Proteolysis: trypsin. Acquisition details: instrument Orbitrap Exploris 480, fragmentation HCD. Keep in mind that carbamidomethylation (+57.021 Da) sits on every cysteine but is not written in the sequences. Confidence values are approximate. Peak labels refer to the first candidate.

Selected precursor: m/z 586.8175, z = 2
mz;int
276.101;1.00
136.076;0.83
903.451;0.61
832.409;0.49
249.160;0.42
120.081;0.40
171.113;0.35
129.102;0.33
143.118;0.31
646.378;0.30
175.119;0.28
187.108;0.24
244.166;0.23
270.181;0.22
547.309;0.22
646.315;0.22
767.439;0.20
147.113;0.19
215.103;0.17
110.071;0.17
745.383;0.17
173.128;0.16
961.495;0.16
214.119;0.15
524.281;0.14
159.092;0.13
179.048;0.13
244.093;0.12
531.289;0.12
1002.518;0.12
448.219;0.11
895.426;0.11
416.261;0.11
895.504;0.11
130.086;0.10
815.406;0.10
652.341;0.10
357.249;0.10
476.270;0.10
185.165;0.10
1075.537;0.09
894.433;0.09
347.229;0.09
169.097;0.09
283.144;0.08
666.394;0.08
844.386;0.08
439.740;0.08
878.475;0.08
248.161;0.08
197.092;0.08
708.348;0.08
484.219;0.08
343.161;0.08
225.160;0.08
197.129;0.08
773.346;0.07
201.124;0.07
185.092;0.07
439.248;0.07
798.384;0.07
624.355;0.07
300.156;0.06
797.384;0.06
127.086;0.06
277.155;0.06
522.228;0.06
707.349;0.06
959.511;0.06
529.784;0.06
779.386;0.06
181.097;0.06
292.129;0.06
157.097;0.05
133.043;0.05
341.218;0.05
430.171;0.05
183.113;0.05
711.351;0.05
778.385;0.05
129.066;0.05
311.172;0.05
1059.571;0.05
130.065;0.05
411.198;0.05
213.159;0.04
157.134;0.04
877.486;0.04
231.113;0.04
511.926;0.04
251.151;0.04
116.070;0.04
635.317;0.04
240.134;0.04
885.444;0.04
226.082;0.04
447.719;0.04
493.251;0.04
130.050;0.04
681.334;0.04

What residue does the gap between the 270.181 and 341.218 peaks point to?
Here the gap is 71.037, a match for alanine (A) with its residue mass of 71.037.

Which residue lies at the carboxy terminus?
Arginine (R).

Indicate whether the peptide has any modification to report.
No.

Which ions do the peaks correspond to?
175.119 y1+ +R, 416.261 y3+ +LQ, 531.289 y4+ +D, 646.315 y5+ +D, 745.383 y6+ +V, 832.409 y7+ +S, 903.451 y8+ +A, 1002.518 y9+ +V, 171.113 b2+ +GL, 270.181 b3+ +V, 341.218 b4+ +A, 885.444 y8-H2O+, 493.251 y9-NH3++, 143.118 a2+

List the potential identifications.
GLVASVDDLQR, 99%
Looks chimeric with: VNEWVAEVTK/2 at m/z 587.81, with 147.113 y1+, 214.119 b2+, 248.161 y2+, 343.161 b3+, 347.229 y3+, 476.270 y4+, 547.309 y5+, 646.378 y6+, 961.495 y8+, 1075.537 y9+